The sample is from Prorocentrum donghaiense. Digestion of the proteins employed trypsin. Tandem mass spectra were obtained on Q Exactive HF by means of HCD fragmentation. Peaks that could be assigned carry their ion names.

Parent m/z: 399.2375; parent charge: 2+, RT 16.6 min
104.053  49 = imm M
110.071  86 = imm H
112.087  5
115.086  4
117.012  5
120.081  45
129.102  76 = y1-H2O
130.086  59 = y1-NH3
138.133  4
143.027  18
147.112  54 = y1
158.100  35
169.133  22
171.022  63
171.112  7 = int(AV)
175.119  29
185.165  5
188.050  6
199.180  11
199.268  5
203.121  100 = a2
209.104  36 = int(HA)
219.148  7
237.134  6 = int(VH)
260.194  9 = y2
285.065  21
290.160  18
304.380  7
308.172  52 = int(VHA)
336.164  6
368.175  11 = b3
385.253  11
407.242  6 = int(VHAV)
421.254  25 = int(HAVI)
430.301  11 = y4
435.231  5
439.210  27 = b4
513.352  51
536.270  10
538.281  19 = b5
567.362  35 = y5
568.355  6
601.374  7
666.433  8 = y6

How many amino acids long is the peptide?
7 amino acid residues.

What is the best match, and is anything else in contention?
MVHAVIK (secure, 99%)

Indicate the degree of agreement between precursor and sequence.
The expected m/z is 399.2387, making the error -3.1 ppm.

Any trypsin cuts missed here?
There are none.